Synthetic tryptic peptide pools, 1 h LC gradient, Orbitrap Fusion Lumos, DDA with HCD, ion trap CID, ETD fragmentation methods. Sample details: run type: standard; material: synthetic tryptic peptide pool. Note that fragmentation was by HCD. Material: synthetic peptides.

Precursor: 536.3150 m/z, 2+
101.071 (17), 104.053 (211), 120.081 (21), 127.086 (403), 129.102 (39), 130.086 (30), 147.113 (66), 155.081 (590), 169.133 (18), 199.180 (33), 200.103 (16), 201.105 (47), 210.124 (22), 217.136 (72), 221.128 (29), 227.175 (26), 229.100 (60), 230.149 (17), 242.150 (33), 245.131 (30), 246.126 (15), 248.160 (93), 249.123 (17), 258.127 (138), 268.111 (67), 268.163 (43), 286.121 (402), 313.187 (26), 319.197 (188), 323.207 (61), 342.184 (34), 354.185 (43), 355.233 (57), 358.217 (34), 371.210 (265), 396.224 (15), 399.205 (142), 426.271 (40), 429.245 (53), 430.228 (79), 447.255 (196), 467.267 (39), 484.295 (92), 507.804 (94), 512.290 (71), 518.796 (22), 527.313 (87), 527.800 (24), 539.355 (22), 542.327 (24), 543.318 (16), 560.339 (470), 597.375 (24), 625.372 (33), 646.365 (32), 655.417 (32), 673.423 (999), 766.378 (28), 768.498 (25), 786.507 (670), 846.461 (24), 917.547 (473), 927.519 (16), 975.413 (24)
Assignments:
673.423	y_6
786.507	y_7
155.081	b_2
917.547	y_8
560.339	y_5
127.086	a_2
286.121	b_3
371.210	a_4
104.053	immonium M
447.255	y_4
319.197	y_3
399.205	b_4
258.127	a_3
507.804	y_9(2+)
248.160	y_2
484.295	a_5
527.313	prec-18(2+)
430.228	y_4-17
217.136	MI-28 internal
512.290	b_5
268.111	b_3-18
147.113	y_1
229.100	PM internal
355.233	LLQ internal
429.245	y_4-18
201.105	PM-28 internal
426.271	LLQA internal
129.102	y_1-18
358.217	MIL internal
342.184	PMI internal
242.150	LQ internal
625.372	b_6
199.180	IL-28 internal
655.417	y_6-18
130.086	y_1-17
245.131	MI internal
313.187	LQA internal
227.175	IL internal
768.498	y_7-18
542.327	y_5-18
597.375	a_6
527.800	prec-17(2+)
230.149	y_2-18
101.071	immonium Q
200.103	QA internal
543.318	y_5-17
Top candidate: GPMILLQATK
Confidence: secure
Other possibilities: none
Mods: none
Calculated mass: 1070.6158 Da
Bonds covered: 9 of 9
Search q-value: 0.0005
Observed mass: 1070.615 Da
Stretches of unproven order: none